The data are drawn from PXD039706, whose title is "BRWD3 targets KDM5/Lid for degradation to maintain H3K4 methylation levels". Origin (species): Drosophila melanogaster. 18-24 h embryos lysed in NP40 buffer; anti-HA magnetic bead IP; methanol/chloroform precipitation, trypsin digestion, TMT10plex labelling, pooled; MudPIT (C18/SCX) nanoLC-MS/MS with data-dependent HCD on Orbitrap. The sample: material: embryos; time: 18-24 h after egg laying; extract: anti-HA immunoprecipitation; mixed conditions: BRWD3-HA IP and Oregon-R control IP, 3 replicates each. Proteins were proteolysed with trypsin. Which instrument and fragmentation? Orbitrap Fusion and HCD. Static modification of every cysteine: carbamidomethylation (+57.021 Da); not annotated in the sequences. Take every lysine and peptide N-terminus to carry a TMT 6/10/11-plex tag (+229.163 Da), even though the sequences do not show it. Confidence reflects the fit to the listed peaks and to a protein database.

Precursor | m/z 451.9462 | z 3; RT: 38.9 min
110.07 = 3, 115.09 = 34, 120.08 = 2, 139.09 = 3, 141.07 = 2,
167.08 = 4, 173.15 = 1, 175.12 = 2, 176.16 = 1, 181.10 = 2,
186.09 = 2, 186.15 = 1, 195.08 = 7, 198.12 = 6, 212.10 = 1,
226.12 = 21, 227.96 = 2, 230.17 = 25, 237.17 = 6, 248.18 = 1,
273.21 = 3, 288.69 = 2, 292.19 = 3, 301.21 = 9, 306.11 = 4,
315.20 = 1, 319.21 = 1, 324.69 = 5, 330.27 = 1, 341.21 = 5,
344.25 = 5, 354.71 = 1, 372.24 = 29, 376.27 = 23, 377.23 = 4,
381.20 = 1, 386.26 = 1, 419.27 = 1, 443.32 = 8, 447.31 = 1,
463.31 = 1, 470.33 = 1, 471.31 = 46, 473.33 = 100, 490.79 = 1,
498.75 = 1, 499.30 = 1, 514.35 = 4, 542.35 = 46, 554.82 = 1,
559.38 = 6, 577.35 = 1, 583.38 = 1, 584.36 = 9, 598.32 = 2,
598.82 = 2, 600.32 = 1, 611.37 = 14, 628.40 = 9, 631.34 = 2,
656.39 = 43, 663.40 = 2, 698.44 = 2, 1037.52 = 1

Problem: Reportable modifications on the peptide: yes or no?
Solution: No, none.

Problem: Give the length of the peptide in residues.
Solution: Its length is 9 residues.

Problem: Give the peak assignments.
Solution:
376.27  y1 +K
473.33  y2 +P
237.17  y2++
698.44  y4 +PQ
301.21  b1 +A
372.24  b2 +A
471.31  b3 +V
542.35  b4 +A
656.39  b5 +N
583.38  y3-H2O
584.36  y3-NH3
341.21  y4-NH3++
273.21  a1
344.25  a2
443.32  a3
514.35  a4
628.40  a5
186.09  int AN
198.12  int PQ-CO
212.10  int NP
226.12  int PQ
230.17  intact tag

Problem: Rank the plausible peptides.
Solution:
  AAVANPQPK (99%)

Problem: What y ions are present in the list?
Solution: y1, y2 and y4.

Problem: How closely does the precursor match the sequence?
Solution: From the calculated m/z, 451.9467, an error of -1.0 ppm follows.